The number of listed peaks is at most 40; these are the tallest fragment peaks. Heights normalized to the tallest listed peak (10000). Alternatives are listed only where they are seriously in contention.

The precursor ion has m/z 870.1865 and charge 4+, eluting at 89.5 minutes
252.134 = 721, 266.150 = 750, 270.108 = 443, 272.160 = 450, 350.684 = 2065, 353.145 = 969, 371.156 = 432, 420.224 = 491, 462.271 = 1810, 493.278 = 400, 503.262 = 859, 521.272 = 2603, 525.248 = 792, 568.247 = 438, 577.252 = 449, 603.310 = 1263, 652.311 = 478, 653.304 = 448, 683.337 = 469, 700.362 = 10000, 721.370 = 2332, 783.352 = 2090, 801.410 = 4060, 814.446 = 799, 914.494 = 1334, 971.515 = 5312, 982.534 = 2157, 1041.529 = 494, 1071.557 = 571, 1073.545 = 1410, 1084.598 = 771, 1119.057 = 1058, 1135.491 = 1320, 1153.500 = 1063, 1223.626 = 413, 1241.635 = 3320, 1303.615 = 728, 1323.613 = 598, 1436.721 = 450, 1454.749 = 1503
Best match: GAMPPAPVPPGTPAPPGPATMMPDGTLGLTPPTTER
Probability correct: 90%
Share of listed intensity explained: 75%
Taxon: Mus musculus
Precursor neutral mass: 3476.717 Da
Fragment annotation: 252.134: internal PPG | 266.150: internal PPA | 270.108: internal PDG | 272.160: internal GTL | 350.684: y6²⁺ | 371.156: internal PDGT | 420.224: internal PAPPG | 462.271: internal PPAPV | 521.272: internal PPGTPA | 525.248: b6 | 603.310: y5 | 683.337: y6-NH3 | 700.362: y6 | 721.370: b8 | 801.410: y7 | 914.494: y8 | 971.515: y9 | 1073.545: b12 | 1084.598: y10 | 1119.057: y22²⁺ | 1223.626: b14-H2O | 1241.635: b14 | 1454.749: y14

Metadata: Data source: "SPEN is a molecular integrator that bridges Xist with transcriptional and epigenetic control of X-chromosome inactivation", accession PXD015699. Sample from Mus musculus. Sample conditions: material: nuclear extract; extract: GFP-trap immunoprecipitate. Proteins were subjected to digestion with trypsin. Fragmentation by HCD; spectra measured on Q Exactive HF-X.